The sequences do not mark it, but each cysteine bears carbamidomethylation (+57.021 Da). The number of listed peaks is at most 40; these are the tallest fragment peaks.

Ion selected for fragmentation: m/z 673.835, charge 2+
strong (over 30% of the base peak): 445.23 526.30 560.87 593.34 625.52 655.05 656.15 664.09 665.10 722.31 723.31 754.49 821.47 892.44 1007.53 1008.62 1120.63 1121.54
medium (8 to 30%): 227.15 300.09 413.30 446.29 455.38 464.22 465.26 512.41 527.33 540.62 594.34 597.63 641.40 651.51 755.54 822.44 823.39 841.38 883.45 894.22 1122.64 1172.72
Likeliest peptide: IILDAVEECER (very strong, 98%)
Modifications: only the fixed ones | Precursor neutral mass: 1345.655 Da
Identified fragments:
* 227.15 = b2
* 455.38 = b4
* 464.22 = y3
* 526.30 = b5
* 527.33 = b5 iso1
* 560.87 = y9++
* 593.34 = y4
* 594.34 = y4 iso1
* 625.52 = b6
* 665.10 = precursor-H2O++
* 722.31 = y5
* 723.31 = y5 iso1
* 754.49 = b7
* 755.54 = b7 iso1
* 821.47 = y6
* 822.44 = y6 iso1
* 883.45 = b8
* 892.44 = y7
* 1007.53 = y8
* 1008.62 = y8 iso1
* 1120.63 = y9
* 1121.54 = y9 iso1
* 1172.72 = b10

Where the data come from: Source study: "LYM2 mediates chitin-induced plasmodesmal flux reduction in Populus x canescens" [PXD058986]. The sample analysed here came from Populus tremula x Populus alba. Conditions of this sample: strain: INRA 717-1B4; material: leaf; extract: chitin bead affinity pull-down, SDS-PAGE gel slice in-gel tryptic digest. The peptides result from digestion with trypsin. Which instrument? LTQ Orbitrap Velos. Fragment tolerance: 0.5 m/z.